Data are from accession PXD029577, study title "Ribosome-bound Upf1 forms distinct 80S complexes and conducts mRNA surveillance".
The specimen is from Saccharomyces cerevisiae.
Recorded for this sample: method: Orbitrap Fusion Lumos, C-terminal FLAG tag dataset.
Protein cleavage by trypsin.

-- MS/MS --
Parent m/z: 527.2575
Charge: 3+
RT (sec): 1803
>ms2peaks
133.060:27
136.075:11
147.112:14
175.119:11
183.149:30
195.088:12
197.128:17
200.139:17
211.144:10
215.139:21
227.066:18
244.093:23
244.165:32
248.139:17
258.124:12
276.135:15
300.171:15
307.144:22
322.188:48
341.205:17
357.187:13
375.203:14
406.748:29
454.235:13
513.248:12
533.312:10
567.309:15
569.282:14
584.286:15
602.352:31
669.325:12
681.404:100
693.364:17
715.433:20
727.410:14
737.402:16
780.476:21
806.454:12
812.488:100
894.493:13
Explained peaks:
ion	m/z
y1 +R	175.119
y2 +F	322.188
y5 +QKD	693.364
y6 +L	806.454
y9 2+ +DES	569.282
y11 2+ +AE	669.325
a2	215.139
Ranking:
1) ELAEDESLQKDFR | near certain
Mods: none
Precursor error: -1.2 ppm
Share of listed intensity explained: 15%
Cleavages seen: 6 of 12
Protein: U3 small nucleolar ribonucleoprotein protein IMP4 (IMP4, P53941)
Location: 45-57
Organism: Saccharomyces cerevisiae
Precursor neutral mass: 1578.751 Da
Residues the ladder does not order: E1-L2, A3-E4, D5-S7, Q9-D11